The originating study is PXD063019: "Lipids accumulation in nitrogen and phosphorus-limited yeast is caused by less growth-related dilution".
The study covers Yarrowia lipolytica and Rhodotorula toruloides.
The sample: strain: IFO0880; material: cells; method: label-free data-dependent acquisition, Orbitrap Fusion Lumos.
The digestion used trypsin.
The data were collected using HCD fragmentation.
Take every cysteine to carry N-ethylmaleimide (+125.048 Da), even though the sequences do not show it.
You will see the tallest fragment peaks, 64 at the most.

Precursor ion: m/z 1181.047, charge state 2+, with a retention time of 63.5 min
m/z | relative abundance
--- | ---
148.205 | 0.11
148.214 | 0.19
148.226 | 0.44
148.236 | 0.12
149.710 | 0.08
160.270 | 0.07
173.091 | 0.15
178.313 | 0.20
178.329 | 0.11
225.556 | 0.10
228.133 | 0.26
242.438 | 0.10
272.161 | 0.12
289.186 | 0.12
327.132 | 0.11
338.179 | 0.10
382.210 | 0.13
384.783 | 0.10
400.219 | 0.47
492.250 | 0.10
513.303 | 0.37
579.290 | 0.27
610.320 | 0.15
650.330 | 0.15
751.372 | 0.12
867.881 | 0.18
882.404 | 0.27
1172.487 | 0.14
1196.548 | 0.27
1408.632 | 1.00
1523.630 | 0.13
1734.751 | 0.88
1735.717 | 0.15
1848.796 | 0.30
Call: TAVQINPNDPDWQMTASGRPY, 0.99
Formula: C102H153N29O34S
Theoretical neutral mass: 2360.0855 Da
Explained intensity: 70%
Bond coverage: 12 of 20
Observed mass: 2360.079 Da
Peptide ends: one end was not made by the enzyme
Peaks accounted for:
1408.63  y12
1734.75  y15
400.22  b4
513.30  b5
1848.80  y16
882.40  y8
1196.55  y10
579.29  y5
228.13  internal-VQ
867.88  y15(2+)
650.33  y6
173.09  b2
610.32  b6-NH3
382.21  b4-H2O
272.16  b3
751.37  y7
327.13  internal-PND
492.25  y4